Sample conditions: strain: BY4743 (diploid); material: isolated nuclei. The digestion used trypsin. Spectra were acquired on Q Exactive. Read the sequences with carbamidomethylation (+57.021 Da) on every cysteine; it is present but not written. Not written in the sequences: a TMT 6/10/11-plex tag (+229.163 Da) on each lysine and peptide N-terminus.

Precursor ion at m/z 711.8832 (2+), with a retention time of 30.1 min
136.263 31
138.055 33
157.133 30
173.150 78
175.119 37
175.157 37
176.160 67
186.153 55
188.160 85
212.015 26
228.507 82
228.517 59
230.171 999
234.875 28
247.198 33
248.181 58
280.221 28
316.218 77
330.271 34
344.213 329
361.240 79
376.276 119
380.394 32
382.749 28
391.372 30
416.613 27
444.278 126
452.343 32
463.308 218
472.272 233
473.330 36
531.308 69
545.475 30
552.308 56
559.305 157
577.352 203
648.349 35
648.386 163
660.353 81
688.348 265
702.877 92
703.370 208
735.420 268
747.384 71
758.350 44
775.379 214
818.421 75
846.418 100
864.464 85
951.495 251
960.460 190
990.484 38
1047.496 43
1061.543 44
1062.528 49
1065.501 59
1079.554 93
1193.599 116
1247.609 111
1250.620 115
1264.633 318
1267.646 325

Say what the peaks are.
cleaved tag 230.17, a(1)+ 316.22, b(1)+ 344.21, y(1)+ 376.28, a(2)+ 444.28, y(2)+ 463.31, b(2)+ 472.27, a(3)+ 531.31, b(3)+ 559.31, y(3)+ 577.35, y(4)+ 648.39, a(4)+ 660.35, b(4)+ 688.35, parent-H2O++ 702.88, parent-NH3++ 703.37, y(5)+ 735.42, a(5)+ 747.38, b(5)-NH3+ 758.35, b(5)+ 775.38, a(6)+ 818.42, b(6)+ 846.42, y(6)+ 864.46, y(7)+ 951.50, b(7)+ 960.46, b(8)+ 1047.50, y(8)-H2O+ 1061.54, y(8)-NH3+ 1062.53, y(8)+ 1079.55

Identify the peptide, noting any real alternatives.
NQSESANSK
Match probability: 99%
Other contenders: -